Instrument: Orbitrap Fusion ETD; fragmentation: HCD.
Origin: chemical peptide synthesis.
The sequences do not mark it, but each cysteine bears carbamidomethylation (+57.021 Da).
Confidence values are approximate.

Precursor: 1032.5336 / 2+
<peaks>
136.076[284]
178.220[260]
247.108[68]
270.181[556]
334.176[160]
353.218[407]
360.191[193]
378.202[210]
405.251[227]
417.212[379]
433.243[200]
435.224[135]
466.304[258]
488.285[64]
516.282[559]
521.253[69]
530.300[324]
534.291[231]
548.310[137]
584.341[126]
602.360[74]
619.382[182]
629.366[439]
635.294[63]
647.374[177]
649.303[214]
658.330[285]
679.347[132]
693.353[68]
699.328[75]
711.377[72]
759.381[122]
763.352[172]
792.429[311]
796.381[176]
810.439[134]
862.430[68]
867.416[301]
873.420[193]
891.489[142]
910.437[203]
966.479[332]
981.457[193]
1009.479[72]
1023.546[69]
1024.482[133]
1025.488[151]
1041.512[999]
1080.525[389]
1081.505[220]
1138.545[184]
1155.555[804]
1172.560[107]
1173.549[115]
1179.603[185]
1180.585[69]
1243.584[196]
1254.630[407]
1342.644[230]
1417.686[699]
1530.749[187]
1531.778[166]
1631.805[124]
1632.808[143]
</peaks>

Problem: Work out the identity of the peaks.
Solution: y6 658.330; y7 759.381; y8 873.420; y10 1041.512; y11 1155.555; y12 1254.630; y13 1417.686; y14 1530.749; y15 1631.805; b3 270.181; b4 433.243; b5 534.291; b6 647.374; b7 810.439; b9 1023.546; y10-NH3 1024.482; b5-H2O 516.282; b6-H2O 629.366; b7-H2O 792.429; b8-H2O 891.489; a4 405.251; a6 619.382; int GLY 334.176; int LYT-H2O 360.191; int LYT 378.202; int GLYT 435.224; int PANTH 521.253; int PANTHQ 649.303; Y immonium 136.076; y10-NH3 13C 1025.488; y14 13C 1531.778; y15 13C 1632.808

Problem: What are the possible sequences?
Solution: VGLYTIYVNPANTHQFAVG (confident)

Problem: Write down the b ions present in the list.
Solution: b3, b4, b5, b6, b7 and b9.